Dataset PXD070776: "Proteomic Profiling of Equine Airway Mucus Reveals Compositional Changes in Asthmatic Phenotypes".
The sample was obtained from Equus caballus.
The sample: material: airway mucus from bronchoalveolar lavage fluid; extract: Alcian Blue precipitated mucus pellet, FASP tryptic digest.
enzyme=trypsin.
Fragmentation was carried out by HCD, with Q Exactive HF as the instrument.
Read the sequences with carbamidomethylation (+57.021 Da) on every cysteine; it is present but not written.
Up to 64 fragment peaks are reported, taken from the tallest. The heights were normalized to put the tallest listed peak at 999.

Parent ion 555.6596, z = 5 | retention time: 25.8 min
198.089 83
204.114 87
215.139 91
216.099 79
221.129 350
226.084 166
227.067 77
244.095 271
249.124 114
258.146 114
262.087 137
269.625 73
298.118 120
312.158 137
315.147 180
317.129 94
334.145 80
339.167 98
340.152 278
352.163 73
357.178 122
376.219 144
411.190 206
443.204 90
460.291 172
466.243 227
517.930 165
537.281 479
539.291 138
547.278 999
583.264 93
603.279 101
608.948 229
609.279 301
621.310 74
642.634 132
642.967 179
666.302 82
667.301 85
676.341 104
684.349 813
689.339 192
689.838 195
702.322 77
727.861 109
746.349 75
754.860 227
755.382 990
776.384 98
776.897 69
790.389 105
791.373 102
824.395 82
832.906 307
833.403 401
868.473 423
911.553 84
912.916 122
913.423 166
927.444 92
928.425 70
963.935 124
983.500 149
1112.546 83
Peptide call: WQQGTTFTCGVMHEALHNHYTQK
Conf.: confident
Calculated mass: 2773.2489 Da
Precursor error: +4.6 ppm
Explained intensity: 41%
Bonds covered: 13 of 22
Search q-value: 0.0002
Protein: Immunoglobulin gamma 1 heavy chain constant region (IGHC1, Q95M34)
Location: 307-329
Observed mass: 2773.262 Da
Order not fixed by the main ion series: W1-Q2, G4-T6, G10-V11, H13-L16, T21-K23
Identified fragments: 376.219 -> y3, 539.291 -> y4, 676.341 -> y5, 790.389 -> y6, 927.444 -> y7, 689.339 -> y11++, 754.860 -> y12++, 832.906 -> y14++, 912.916 -> y15++, 608.948 -> y15+++, 642.634 -> y16+++, 315.147 -> b2, 443.204 -> b3, 702.322 -> b6, 258.146 -> y2-NH3, 547.278 -> y9-H2O++, 746.349 -> y12-NH3++, 824.395 -> y14-NH3++, 298.118 -> b2-NH3, 583.264 -> b5-H2O, 317.129 -> int CGV, 609.279 -> y15+++ M+1, 642.967 -> y16+++ M+1, 689.838 -> y11++ M+1, 833.403 -> y14++ M+1, 913.423 -> y15++ M+1
Likely co-fragmented peptide: QDIAFAYQR [z=2] - 244.095 -> b2, 357.178 -> b3, 466.243 -> y3, 537.281 -> y4, 684.349 -> y5, 755.382 -> y6, 868.473 -> y7, 983.500 -> y8